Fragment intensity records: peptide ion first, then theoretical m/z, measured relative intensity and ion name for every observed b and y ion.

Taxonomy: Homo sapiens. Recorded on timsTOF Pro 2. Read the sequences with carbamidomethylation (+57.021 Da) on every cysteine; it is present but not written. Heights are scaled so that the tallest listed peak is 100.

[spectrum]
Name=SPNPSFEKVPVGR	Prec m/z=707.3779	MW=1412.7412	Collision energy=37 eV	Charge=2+
ProductMz  INTENSITY  Annotation
1229.664  30  y11
1115.621  100  y10
1018.568  64  y9
986.494  41  b9
931.536  35  y8
887.426  27  b8
784.468  49  y7
759.331  73  b7
655.425  25  y6
527.330  92  y5
428.262  89  y4

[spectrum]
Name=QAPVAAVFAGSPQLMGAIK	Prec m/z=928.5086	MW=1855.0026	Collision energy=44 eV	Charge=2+
ProductMz  INTENSITY  Annotation
1318.719  45  y13
1219.650  56  y12
1072.582  96  y11
1001.545  56  y10
857.491  87  y8
855.472  55  b9
784.435  60  b8
538.298  64  b6
519.296  49  y5
467.261  100  b5

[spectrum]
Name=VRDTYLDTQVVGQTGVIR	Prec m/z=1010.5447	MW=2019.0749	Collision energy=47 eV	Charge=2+
ProductMz  INTENSITY  Annotation
1272.691  13  y12
1191.600  17  b10
1157.664  100  y11
928.557  93  y9
863.426  64  b7
829.489  86  y8
748.399  71  b6
472.251  94  b4

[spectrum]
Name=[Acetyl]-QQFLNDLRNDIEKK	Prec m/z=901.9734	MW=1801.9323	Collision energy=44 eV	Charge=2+
ProductMz  INTENSITY  Annotation
1286.612  34  b10
902.505  74  y7
901.441  58  b7
632.361  51  y5
559.287  100  b4
517.334  96  y4

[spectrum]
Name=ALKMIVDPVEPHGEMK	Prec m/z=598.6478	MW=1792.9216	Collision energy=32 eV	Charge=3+
ProductMz  INTENSITY  Annotation
1023.493  42  y9
967.565  23  b9
926.440  65  y8
827.372  41  y7
805.407  89  y14(2+)
771.443  59  b7
698.329  40  y6
656.416  11  b6
601.276  46  y5
569.763  68  y10(2+)
512.250  86  y9(2+)
444.264  35  b4
434.752  100  b8(2+)
349.668  70  y6(2+)

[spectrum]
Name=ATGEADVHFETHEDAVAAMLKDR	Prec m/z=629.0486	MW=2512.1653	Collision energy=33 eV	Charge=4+
ProductMz  INTENSITY  Annotation
1171.047  56  y21(2+)
1089.572  32  y10
984.983  40  y17(2+)
974.545  7  y9
935.449  36  y16(2+)
903.508  43  y8
866.920  58  y15(2+)
805.840  47  b15(2+)
804.440  63  y7
793.386  41  y14(2+)
781.348  90  b8
770.321  49  b14(2+)
733.403  6  y6
662.365  100  y5
644.289  27  b7
609.811  56  y11(2+)
531.325  42  y4
487.776  65  y9(2+)
418.241  29  y3
367.205  65  y6(2+)
359.156  53  b4

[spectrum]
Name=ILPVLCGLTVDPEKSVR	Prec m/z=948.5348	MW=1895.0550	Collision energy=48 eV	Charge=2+
ProductMz  INTENSITY  Annotation
1360.689  52  y12
1200.658  55  y11
1143.637  29  y10
1030.553  84  y9
929.505  58  y8
830.437  52  y7
715.410  85  y6
696.411  88  b6
489.314  68  y4
423.297  56  b4
227.175  100  b2

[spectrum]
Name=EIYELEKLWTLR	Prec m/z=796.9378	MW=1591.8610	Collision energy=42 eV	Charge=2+
ProductMz  INTENSITY  Annotation
1350.742  16  y10
1187.678  60  y9
1058.636  68  y8
1018.546  48  b8
945.552  30  y7
816.509  57  y6
777.367  57  b6
688.414  32  y5
648.324  100  b5
575.330  60  y4
535.240  45  b4
406.197  67  b3
389.251  52  y3
243.134  66  b2

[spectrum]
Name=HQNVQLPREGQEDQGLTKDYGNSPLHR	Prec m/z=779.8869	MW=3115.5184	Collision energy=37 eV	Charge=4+
ProductMz  INTENSITY  Annotation
1186.596  69  y10
1087.533  75  b19(2+)
1058.501  38  y9
1030.019  37  b18(2+)
979.472  50  y17(2+)
965.972  72  b17(2+)
943.474  54  y8
915.448  44  b16(2+)
915.442  64  y16(2+)
858.906  48  b15(2+)
793.408  44  y14(2+)
780.411  36  y7
766.366  74  b13(2+)
723.390  38  y6
720.379  48  b6
708.853  54  b12(2+)
644.331  48  b11(2+)
609.347  41  y5
593.802  29  y10(2+)
522.315  100  y4
479.236  54  b4
472.241  57  y8(2+)
380.168  22  b3
312.178  38  y2
266.125  50  b2

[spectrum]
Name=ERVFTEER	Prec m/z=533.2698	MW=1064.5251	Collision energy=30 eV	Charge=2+
ProductMz  INTENSITY  Annotation
891.421  67  b7
780.389  37  y6
762.378  100  b6
681.320  72  y5
633.336  47  b5
534.252  16  y4
532.288  49  b4
433.204  30  y3
385.219  75  b3
304.162  78  y2
286.151  97  b2